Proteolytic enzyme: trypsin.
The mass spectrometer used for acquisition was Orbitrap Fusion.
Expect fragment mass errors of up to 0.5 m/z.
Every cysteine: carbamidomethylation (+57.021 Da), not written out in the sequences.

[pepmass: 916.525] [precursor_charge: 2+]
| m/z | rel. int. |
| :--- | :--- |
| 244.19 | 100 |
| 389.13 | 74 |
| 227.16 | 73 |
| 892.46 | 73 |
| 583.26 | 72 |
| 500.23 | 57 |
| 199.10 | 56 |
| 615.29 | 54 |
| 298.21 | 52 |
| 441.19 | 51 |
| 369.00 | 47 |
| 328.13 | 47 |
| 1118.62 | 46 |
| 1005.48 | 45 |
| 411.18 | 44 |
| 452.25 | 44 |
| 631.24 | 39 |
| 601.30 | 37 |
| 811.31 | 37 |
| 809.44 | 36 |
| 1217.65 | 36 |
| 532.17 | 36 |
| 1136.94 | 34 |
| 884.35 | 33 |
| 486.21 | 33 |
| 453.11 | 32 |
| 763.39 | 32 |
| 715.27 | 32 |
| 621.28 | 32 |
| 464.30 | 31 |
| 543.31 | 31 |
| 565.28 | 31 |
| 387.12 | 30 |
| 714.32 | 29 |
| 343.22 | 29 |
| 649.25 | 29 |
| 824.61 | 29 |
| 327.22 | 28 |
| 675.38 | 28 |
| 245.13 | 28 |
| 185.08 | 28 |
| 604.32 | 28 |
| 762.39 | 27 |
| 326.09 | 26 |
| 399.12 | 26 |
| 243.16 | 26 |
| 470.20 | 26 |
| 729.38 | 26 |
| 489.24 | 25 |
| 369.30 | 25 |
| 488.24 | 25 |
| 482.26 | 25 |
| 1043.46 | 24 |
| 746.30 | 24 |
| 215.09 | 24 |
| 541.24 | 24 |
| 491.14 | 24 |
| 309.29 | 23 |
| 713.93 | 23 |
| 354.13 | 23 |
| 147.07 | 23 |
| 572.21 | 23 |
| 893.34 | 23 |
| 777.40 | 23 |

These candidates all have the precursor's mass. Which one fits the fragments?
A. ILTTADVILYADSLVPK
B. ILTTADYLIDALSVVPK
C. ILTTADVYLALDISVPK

A - ILTTADVILYADSLVPK. b and y ion matches: 14 for A, 9 for B and 11 for C.

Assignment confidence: almost certain
Interpreted peaks: 147.07 (y1), 199.10 (a2), 227.16 (b2), 244.19 (y2), 326.09 (y3-NH3), 328.13 (b3), 343.22 (y3), 411.18 (b4-H2O), 482.26 (b5-H2O), 500.23 (b5), 543.31 (y5), 615.29 (b6), 714.32 (b7), 729.38 (y7), 809.44 (b8-H2O), 892.46 (y8), 893.34 (y8 iso1), 1005.48 (y9), 1118.62 (y10), 1217.65 (y11)